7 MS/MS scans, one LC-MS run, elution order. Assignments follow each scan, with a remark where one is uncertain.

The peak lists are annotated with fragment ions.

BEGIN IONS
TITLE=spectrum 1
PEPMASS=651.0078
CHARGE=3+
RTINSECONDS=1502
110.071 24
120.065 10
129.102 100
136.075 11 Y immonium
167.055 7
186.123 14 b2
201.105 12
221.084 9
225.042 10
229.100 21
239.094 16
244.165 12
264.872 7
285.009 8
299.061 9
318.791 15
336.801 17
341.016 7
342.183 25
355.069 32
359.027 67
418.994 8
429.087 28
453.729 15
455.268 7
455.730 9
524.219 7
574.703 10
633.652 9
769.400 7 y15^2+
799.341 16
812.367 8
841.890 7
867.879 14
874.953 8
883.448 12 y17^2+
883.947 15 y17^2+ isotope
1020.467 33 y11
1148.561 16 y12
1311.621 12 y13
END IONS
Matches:
* GKPMIIYKGGTSREGGQTA | 90%

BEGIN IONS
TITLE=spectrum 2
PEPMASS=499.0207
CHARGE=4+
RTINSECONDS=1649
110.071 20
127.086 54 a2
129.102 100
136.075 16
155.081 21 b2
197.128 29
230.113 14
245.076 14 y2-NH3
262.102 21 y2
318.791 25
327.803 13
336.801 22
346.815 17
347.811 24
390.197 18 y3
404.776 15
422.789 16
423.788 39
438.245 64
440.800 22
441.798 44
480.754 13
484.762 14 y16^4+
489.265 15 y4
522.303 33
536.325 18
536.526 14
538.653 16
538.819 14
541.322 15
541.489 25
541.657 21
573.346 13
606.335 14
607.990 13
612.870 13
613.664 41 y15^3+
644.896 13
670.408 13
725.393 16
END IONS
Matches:
* GPTQEFKKRTTVMVKNE | 90%

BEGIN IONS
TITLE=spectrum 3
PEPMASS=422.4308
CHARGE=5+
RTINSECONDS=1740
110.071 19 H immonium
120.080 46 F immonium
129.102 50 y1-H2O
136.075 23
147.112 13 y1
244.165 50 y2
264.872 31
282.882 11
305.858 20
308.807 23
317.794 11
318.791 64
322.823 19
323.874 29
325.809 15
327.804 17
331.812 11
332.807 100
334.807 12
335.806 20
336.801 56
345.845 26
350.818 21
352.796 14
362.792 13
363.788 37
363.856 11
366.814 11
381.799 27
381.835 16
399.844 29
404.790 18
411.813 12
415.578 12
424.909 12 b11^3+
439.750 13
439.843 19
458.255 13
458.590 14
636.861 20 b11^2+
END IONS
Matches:
* TKSHIEIIRGHAAFTSDPK | 60%
* none of these | 40%

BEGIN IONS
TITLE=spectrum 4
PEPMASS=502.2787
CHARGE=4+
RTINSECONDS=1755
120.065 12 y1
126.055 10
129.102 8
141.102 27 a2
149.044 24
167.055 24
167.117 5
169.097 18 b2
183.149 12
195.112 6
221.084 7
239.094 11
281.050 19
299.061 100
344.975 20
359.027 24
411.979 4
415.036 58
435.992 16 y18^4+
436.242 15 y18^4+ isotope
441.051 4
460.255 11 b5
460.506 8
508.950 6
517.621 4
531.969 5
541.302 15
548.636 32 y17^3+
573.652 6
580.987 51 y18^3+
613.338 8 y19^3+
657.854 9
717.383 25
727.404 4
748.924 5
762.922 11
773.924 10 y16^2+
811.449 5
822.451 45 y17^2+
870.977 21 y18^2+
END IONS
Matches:
* PAPPPISGGGYRARPAKAAAT | 90%

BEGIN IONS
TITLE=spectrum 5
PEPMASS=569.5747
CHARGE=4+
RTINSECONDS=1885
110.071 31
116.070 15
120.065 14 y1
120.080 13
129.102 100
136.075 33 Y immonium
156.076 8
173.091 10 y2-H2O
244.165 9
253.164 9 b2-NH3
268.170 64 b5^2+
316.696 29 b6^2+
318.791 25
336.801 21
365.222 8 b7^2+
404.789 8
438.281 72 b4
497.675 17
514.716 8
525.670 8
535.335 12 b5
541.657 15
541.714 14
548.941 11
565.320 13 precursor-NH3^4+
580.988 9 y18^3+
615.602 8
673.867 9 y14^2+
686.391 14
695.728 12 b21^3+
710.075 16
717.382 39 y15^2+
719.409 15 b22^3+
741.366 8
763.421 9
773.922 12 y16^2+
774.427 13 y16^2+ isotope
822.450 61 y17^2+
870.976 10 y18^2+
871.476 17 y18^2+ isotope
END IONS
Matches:
* LRPAPPPISGGGYRARPAKAAAT | 90%

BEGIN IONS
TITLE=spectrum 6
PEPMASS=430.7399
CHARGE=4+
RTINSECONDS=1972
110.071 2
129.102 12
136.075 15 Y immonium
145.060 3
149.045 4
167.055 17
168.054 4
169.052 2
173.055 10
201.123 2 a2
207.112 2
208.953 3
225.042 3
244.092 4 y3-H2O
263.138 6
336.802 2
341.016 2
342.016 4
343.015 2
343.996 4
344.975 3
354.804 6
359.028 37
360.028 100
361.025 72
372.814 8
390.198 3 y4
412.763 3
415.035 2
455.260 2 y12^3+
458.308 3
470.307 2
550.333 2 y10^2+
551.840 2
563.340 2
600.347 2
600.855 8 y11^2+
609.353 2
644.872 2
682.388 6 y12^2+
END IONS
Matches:
* IDGAYTIRKAQLKDAG | 90%

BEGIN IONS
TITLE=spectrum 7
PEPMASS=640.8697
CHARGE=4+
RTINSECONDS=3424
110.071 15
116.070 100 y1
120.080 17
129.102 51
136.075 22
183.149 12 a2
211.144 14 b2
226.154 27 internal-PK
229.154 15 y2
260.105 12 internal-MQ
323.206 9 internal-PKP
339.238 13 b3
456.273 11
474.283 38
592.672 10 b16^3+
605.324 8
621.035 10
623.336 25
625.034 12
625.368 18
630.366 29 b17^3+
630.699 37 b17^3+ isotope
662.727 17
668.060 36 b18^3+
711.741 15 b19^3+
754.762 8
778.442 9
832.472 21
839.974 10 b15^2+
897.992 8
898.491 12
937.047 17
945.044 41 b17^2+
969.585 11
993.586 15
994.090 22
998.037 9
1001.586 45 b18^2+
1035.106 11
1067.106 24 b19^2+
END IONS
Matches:
* LPKPPKPVSKM[+15.9949]RMATPLLMQALP | 40%
* LPKPPKPVSKMRM[+15.9949]ATPLLMQALP | 40%
* none of these | 20%

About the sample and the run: The sample was prepared from Homo sapiens. Sample conditions: material: tumor tissue; clinical group: clear cell renal cell carcinoma; extract: HLA class II peptides (Tü39 and L243 immunoprecipitation). Data were acquired on peptides that had not been treated with a protease. MS/MS on LTQ Orbitrap, fragmentation by HCD.